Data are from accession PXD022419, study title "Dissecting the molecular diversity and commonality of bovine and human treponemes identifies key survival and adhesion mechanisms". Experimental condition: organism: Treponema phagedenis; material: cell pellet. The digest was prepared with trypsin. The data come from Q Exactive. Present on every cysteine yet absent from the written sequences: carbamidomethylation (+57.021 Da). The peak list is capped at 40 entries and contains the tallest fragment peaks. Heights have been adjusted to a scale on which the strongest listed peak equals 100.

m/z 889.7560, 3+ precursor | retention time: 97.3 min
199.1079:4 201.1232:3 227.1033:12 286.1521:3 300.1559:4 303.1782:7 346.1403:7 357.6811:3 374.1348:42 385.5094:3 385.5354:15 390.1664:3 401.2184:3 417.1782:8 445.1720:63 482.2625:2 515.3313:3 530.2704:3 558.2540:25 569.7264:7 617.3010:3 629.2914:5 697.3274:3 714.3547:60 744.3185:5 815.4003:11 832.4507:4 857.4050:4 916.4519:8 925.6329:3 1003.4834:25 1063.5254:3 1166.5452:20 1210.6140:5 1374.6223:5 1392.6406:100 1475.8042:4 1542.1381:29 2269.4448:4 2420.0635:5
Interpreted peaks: 1392.6406 = y12; 445.1720 = b4; 714.3547 = y6; 374.1348 = b3; 558.2540 = b5; 1003.4834 = y9; 1166.5452 = y10; 227.1033 = int(PE); 815.4003 = y7; 916.4519 = y8; 417.1782 = a4; 303.1782 = y2; 346.1403 = a3; 629.2914 = b6; 1374.6223 = y12-H2O; 744.3185 = b7; 199.1079 = int(TP); 857.4050 = b8; 300.1559 = int(LAD); 201.1232 = int(SL); 390.1664 = int(PEY); 697.3274 = y6-NH3; 617.3010 = y5; 286.1521 = y2-NH3; 357.6811 = y6²⁺
Assignment: (pyro)-QDFALADIFASLPEYSTTPANEQR
Estimated confidence: 0.99
Competing matches: none
Mods: cyclisation to pyroglutamate on the N-terminus
Chemical formula: C119H175N29O41
Error: -1.4 ppm
Explained intensity: 82%
Bonds covered: 14 of 23
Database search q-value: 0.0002
Observed mass: 2666.246 Da
Order not shown by the fragments: Q1-F3, F9-L12, P13-E14, A20-E22, Q23-R24